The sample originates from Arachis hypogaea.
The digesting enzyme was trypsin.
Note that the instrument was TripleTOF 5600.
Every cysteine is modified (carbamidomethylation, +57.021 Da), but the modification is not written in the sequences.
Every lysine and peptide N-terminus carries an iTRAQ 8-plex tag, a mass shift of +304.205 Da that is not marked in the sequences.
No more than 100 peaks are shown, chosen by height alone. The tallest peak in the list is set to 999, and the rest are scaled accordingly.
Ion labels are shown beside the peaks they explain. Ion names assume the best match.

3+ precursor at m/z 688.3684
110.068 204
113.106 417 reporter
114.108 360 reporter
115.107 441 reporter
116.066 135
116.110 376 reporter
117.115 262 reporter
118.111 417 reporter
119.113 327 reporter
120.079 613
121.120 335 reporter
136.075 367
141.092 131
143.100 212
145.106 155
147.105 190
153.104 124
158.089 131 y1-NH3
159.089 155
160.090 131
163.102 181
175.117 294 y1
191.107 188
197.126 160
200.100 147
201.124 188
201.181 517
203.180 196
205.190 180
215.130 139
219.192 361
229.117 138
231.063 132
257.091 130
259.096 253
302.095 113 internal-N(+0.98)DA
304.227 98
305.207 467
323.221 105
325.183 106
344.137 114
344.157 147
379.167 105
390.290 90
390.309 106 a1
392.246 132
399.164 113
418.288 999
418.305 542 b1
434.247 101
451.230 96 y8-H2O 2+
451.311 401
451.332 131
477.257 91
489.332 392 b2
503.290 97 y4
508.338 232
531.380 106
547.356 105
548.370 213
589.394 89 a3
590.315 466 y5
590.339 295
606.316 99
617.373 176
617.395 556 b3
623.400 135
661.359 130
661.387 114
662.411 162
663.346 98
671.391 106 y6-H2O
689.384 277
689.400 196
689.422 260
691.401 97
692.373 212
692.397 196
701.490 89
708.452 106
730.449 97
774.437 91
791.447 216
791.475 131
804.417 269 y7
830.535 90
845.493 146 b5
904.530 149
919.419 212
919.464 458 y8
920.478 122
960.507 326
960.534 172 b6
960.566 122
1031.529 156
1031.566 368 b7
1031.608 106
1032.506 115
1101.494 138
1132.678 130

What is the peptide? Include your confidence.
1. IAQLN(+0.98)DAIDDVSSQLR (0.98)

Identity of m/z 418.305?
m/z 418.305 is assigned as b1, that is, the first residue (I), charge 1+.

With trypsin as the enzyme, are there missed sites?
There are none.

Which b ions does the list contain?
b1, b2, b3, b5, b6 and b7.